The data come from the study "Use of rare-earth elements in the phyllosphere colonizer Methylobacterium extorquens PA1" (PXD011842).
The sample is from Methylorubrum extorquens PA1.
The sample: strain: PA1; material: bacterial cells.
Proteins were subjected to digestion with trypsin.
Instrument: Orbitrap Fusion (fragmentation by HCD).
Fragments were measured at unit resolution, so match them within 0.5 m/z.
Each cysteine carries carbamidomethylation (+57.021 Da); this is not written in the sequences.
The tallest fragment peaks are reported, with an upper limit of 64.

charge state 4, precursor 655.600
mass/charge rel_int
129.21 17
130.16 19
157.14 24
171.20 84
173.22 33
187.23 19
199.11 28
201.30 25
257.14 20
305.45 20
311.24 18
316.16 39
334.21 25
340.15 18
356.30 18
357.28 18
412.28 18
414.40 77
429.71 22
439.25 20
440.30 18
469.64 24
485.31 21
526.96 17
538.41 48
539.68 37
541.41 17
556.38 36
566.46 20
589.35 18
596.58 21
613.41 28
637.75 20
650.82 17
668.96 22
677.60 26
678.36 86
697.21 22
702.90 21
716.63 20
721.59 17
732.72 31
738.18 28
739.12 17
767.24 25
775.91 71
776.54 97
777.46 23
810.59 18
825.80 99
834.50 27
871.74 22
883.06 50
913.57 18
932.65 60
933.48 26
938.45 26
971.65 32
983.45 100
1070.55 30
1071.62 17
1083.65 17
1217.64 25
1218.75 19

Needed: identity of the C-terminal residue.
Lysine [K].

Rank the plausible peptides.
VVAGQTVTVDVPVHFVNEDQAPGIK
Est. probability: 0.99

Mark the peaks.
[(414.40, "y4"), (485.31, "y5"), (613.41, "y6"), (971.65, "y9"), (1070.55, "y10"), (1217.64, "y11"), (775.91, "y14(2+)"), (825.80, "y15(2+)"), (883.06, "y16(2+)"), (589.35, "y16(3+)"), (932.65, "y17(2+)"), (983.45, "y18(2+)"), (199.11, "b2"), (556.38, "b6"), (129.21, "y1-H2O"), (130.16, "y1-NH3"), (668.96, "y12-H2O(2+)"), (538.41, "b6-H2O"), (171.20, "a2"), (1071.62, "y10 13C"), (1218.75, "y11 13C")]

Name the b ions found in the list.
b2 and b6.

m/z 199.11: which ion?
The peak at m/z 199.11 is the ion b2, which here means the first 2 residues (VV), charge 1+.